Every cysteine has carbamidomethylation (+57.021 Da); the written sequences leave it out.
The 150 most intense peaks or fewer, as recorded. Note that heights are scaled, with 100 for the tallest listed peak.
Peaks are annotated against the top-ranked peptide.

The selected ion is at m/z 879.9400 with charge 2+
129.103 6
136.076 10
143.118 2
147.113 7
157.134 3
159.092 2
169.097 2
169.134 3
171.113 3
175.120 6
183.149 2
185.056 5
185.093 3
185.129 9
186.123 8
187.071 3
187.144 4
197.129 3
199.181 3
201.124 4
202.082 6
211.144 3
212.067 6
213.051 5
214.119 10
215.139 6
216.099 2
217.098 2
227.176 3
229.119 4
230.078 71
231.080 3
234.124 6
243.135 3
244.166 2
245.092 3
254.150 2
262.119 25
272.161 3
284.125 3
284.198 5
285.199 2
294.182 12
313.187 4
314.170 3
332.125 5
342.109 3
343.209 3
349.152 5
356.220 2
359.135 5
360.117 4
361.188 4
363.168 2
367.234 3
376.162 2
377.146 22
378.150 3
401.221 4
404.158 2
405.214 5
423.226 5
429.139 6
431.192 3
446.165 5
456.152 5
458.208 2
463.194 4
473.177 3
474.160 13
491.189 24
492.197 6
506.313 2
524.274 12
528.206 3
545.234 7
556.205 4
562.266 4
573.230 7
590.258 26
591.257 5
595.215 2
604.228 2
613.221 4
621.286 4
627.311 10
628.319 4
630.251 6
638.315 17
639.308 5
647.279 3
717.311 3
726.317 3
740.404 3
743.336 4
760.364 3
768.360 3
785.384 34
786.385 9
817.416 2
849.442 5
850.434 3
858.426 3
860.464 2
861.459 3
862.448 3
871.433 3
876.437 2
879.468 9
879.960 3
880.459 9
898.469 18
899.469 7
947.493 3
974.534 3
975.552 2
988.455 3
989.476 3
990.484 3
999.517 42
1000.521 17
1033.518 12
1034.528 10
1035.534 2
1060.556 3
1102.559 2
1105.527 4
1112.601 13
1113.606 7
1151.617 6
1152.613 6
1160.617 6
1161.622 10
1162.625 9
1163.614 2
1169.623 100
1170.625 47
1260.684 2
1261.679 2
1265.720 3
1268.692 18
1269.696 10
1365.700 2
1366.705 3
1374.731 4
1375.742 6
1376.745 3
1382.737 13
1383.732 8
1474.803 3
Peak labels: 129.103 y1-18, 143.118 internal-GL-28, 147.113 y1, 171.113 internal-GL, 186.123 internal-NV-28, 187.144 internal-LT-28, 197.129 internal-LT-18, 202.082 a2, 212.067 b2-18, 213.051 b2-17, 214.119 internal-NV, 215.139 internal-LT, 216.099 internal-NT, 230.078 b2, 231.080 b2 iso1, 234.124 internal-NF-28, 254.150 internal-GLT-18, 262.119 internal-NF, 272.161 internal-GLT, 294.182 y2, 349.152 a3, 359.135 b3-18, 360.117 b3-17, 361.188 internal-FNV, 363.168 internal-FNT, 376.162 internal-NFN, 377.146 b3, 378.150 b3 iso1, 405.214 y3-18, 423.226 y3, 463.194 a4, 473.177 b4-18, 474.160 b4-17, 491.189 b4, 492.197 b4 iso1, 524.274 y4, 562.266 a5, 573.230 b5-17, 590.258 b5, 591.257 b5 iso1, 621.286 y5-17, 630.251 b6-17, 638.315 y5, 639.308 y5 iso1, 647.279 b6, 743.336 b7-17, 760.364 b7, 768.360 y6-17, 785.384 y6, 786.385 y6 iso1, 871.433 p-17(2+), 898.469 y7, 899.469 y7 iso1, 999.517 y8, 1000.521 y8 iso1, 1112.601 y9, 1113.606 y9 iso1, 1151.617 y10-18, 1152.613 y10-18 iso1, 1169.623 y10, 1170.625 y10 iso1, 1268.692 y11, 1269.696 y11 iso1, 1365.700 y12-17, 1366.705 y12-17 iso1, 1382.737 y12, 1383.732 y12 iso1
Interpretation: DNFNVGLTIFNTEFK
Est. probability: 99%
Precursor mass error: +1.7 ppm; Bond coverage: 13 of 14; Taxon: Photorhabdus laumondii

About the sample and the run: Derived from Photorhabdus laumondii. Proteolysis was carried out with trypsin. These spectra were measured on Q Exactive.